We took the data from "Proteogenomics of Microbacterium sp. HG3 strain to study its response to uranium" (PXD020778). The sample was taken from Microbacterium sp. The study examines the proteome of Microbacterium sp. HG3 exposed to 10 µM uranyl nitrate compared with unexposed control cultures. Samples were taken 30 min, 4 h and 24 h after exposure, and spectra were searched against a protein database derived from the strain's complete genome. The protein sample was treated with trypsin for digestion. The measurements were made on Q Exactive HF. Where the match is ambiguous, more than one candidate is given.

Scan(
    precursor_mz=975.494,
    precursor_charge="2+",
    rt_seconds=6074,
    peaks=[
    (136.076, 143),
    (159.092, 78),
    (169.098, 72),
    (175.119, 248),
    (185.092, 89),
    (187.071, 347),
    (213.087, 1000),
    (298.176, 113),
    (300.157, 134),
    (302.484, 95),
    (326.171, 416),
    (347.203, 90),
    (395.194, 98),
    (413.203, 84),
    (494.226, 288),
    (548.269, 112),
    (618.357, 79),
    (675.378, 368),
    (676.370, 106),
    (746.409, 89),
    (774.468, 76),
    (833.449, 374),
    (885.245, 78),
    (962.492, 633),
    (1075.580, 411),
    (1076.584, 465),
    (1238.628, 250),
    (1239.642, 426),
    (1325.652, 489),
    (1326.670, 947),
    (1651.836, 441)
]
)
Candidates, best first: {"EGLPDISYIESAGASLATR": "99%"}
Modifications: none
Elemental formula: C84H136N22O31
Intensity explained: 69%
Bond coverage: 12 of 18
Observed mass: 1948.973 Da
Labelled peaks: {"y1": 175.119, "y3": 347.203, "y6": 618.357, "y7": 675.378, "y8": 746.409, "y9": 833.449, "y10": 962.492, "y11": 1075.580, "y12": 1238.628, "y13": 1325.652, "b2": 187.071, "b3": 300.157, "b5-H2O": 494.226, "internal PD-CO": 185.092, "internal PD": 213.087, "internal LPD": 326.171, "internal PDIS": 413.203, "immonium Y": 136.076, "y11+i": 1076.584}